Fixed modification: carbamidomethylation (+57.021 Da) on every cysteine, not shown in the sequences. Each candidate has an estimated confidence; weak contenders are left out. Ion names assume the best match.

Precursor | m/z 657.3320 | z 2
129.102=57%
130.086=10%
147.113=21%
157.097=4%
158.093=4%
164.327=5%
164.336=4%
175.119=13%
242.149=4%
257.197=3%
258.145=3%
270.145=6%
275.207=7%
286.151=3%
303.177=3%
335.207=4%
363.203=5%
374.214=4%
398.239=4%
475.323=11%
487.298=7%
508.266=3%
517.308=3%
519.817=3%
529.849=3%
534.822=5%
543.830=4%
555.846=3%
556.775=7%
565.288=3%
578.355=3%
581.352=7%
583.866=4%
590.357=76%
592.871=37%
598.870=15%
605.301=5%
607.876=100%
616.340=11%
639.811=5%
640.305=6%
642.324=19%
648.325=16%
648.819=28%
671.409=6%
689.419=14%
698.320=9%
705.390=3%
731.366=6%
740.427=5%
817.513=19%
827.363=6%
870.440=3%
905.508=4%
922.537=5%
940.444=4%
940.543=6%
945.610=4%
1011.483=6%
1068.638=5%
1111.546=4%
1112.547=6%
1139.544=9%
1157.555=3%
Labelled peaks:
175.119,y1 +R
303.177,y3 +GA
374.214,y4 +A
487.298,y5 +I
616.340,y6 +E
731.366,y7 +D
508.266,y9(2+) +QR
565.288,y10(2+) +N
698.320,b6
827.363,b7 +E
940.444,b8 +I
1011.483,b9 +A
1139.544,b11 +GA
158.093,y1-NH3
286.151,y3-NH3
870.440,y8-NH3
1112.547,y10-NH3
556.775,y10-NH3(2+)
605.301,y11-NH3(2+)
157.097,a2
1111.546,a11
648.325,precursor-H2O(2+)
648.819,precursor-NH3(2+)
242.149,int IAG
Proposed peptide: SPNQRDEIAGAR
Estimated confidence: confident
Alternative assignments: none
Modifications: none | Chemical formula: C52H88N20O20 | Monoisotopic mass: 1312.6484 Da | Error: +0.8 ppm | Matched intensity: 25% | Backbone bonds with an ion: 8 of 11 | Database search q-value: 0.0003 | Species: Homo sapiens | Residues the ladder does not order: S1-P2, Q4-R5, G10-A11

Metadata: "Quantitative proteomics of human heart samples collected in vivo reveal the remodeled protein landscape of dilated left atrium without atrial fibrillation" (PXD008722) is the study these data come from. Species: Homo sapiens. Proteins were digested with trypsin. Instrument: Q Exactive (fragmentation by HCD).